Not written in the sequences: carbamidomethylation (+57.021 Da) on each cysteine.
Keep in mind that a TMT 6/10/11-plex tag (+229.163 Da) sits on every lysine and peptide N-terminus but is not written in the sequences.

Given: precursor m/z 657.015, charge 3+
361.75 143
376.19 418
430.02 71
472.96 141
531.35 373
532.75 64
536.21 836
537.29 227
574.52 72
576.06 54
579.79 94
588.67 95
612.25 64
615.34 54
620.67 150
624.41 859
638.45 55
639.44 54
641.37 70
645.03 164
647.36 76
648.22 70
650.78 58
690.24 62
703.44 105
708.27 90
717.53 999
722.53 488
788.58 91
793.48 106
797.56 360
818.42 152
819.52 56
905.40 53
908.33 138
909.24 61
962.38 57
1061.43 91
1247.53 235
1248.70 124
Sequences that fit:
1. AEQFLSGVDAWCK	0.99
Modifications: only the fixed ones | Bonds covered: 9 of 12 | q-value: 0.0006 | Neutral mass: 1968.023 Da
Interpreted peaks: b_11²⁺ 717.53, b_10²⁺ 624.41, y_2 536.21, y_3 722.53, y_1 376.19, b_8²⁺ 531.35, b_12²⁺ 797.56, b_10 1247.53, y_2 iso1 537.29, b_5 818.42, y_3²⁺ 361.75, b_7-H2O²⁺ 472.96, y_5 908.33, b_10 iso1 1248.70, y_4 793.48, b_9²⁺ 588.67, b_9-H2O²⁺ 579.79, b_8 1061.43, b_12-H2O²⁺ 788.58, b_11-H2O²⁺ 708.27, b_2 430.02, y_7²⁺ 532.75, y_5 iso1 909.24, b_7 962.38, b_5 iso1 819.52, y_8²⁺ 576.06, b_10-H2O²⁺ 615.34, b_6 905.40

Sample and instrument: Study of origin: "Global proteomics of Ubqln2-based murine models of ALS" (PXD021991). The study's record names Homo sapiens and Mus musculus. Recorded for this sample: material: hippocampus; tmt channels: Ubqln2 knockout and wild type littermates mixed; method: TMT10-plex SPS-MS3, Orbitrap Fusion; fraction: 1. Peptides were generated by digestion with trypsin. Peptide fragmentation: CID. Fragments were measured at unit resolution, so match them within 0.5 m/z.